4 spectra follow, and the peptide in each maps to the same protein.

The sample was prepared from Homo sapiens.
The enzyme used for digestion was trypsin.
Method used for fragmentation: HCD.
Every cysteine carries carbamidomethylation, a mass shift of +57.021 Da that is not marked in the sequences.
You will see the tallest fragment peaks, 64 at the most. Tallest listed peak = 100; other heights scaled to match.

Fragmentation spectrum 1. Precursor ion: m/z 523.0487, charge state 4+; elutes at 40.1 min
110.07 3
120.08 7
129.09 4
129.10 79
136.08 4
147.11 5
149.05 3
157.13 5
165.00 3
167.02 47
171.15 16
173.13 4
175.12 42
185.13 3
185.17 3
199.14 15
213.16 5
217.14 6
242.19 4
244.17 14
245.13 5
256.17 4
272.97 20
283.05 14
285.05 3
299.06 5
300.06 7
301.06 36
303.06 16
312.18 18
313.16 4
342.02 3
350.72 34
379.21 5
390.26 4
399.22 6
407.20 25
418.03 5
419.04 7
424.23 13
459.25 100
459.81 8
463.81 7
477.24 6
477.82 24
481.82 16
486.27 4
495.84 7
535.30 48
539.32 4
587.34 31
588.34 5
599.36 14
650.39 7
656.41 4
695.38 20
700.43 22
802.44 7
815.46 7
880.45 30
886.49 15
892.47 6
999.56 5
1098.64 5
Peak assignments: {"175.12": "y1", "312.18": "y2", "459.25": "y3", "587.34": "y4", "700.43": "y5", "350.72": "y5 2+", "815.46": "y6", "886.49": "y7", "1098.64": "y9", "599.36": "y10 2+", "407.20": "b3", "535.30": "b4", "892.47": "b8", "695.38": "b13 2+", "399.22": "y6-H2O 2+", "379.21": "a3", "157.13": "int. LA-CO", "171.15": "int. VV-CO", "185.13": "int. LA", "185.17": "int. VL-CO", "199.14": "int. VV", "213.16": "int. VL", "242.19": "int. LK", "256.17": "int. GVV", "110.07": "Imm-H", "120.08": "Imm-F", "136.08": "Imm-Y"}
Candidate sequences:
- RSYKNSGVVVLADLKFHR (confidence 99%)

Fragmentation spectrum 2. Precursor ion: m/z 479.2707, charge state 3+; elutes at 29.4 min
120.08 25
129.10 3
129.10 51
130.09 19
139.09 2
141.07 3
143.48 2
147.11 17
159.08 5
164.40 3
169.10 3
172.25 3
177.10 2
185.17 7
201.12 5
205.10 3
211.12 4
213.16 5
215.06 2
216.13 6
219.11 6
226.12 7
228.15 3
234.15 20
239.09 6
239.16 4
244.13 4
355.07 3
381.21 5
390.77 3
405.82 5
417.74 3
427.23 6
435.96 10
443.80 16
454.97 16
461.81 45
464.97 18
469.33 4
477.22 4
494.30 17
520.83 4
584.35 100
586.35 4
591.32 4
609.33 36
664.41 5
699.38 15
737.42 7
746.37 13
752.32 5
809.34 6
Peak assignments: {"147.11": "y1", "234.15": "y2", "381.21": "y3", "494.30": "y4", "609.33": "y5", "737.42": "y6", "228.15": "b2", "469.33": "b4", "584.35": "b5", "699.38": "b6", "129.10": "y1-H2O", "130.09": "y1-NH3", "216.13": "y2-H2O", "591.32": "y5-H2O", "211.12": "b2-NH3", "244.13": "int. DK", "120.08": "Imm-F"}
Candidate sequences:
- ARKLDDKDLFSK (confidence 99%)

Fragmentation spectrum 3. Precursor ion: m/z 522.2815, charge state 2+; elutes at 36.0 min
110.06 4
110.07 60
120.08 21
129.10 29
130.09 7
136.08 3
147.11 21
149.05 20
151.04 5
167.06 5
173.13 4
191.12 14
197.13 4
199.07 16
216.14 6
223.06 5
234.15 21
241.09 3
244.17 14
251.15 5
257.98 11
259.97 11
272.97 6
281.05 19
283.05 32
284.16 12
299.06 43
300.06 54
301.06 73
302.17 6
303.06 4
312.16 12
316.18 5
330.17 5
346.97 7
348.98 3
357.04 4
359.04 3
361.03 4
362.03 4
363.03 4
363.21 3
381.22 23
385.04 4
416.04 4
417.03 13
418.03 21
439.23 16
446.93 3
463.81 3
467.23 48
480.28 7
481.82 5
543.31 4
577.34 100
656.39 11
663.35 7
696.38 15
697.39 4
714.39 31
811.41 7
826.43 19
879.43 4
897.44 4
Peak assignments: {"147.11": "y1", "234.15": "y2", "381.22": "y3", "480.28": "y4", "577.34": "y5", "714.39": "y6", "330.17": "b3", "467.23": "b4", "663.35": "b6", "897.44": "b8", "129.10": "y1-H2O", "130.09": "y1-NH3", "216.14": "y2-H2O", "363.21": "y3-H2O", "696.38": "y6-H2O", "199.07": "b2-H2O", "312.16": "b3-H2O", "879.43": "b8-H2O", "302.17": "a3", "439.23": "a4", "197.13": "int. PV", "251.15": "int. LH", "110.07": "Imm-H", "120.08": "Imm-F"}
Candidate sequences:
- [Acetyl]-SSLHPVFSK (confidence 99%)

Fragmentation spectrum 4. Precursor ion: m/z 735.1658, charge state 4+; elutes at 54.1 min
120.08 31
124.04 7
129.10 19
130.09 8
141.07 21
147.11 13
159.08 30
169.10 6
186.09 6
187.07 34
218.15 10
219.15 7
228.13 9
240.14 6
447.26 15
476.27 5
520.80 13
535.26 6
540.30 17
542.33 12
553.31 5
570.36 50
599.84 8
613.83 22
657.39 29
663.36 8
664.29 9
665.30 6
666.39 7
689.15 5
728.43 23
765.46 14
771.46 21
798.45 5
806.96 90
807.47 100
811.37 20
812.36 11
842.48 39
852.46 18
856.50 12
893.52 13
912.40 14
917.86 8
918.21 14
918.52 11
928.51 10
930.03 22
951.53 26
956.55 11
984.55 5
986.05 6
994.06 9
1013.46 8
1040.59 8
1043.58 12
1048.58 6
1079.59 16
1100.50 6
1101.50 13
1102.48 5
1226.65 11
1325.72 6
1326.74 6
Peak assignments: {"147.11": "y1", "218.15": "y2", "570.36": "y6", "657.39": "y7", "728.43": "y8", "842.48": "y9", "542.33": "y11 2+", "806.96": "y15 2+", "856.50": "y16 2+", "930.03": "y17 2+", "994.06": "y18 2+", "917.86": "y25 3+", "187.07": "b2", "852.46": "b8", "951.53": "b9", "476.27": "b9 2+", "1079.59": "b10", "540.30": "b10 2+", "1226.65": "b11", "613.83": "b11 2+", "1325.72": "b12", "663.36": "b12 2+", "984.55": "b17 2+", "1048.58": "b18 2+", "129.10": "y1-H2O", "130.09": "y1-NH3", "798.45": "y15-NH3 2+", "159.08": "a2", "169.10": "int. PA", "186.09": "int. NA", "228.13": "int. VQ", "240.14": "int. PAA", "553.31": "int. PALRD", "666.39": "int. PALRDI", "771.46": "int. PFRELK", "120.08": "Imm-F", "807.47": "y15 2+ isotope", "1326.74": "b12 isotope"}
Candidate sequences:
- GEPALRDIVQFVPFRELKNASPAALAK (confidence 99%)

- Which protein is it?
  Copine-7 (CPNE7, Q9UBL6).

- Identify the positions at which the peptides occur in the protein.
  SSLHPVFSK (67-75), ARKLDDKDLFSK (238-249), RSYKNSGVVVLADLKFHR (350-367), GEPALRDIVQFVPFRELKNASPAALAK (570-596).

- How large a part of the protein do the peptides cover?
  The peptides include 66 of the 633 residues of the protein (10%).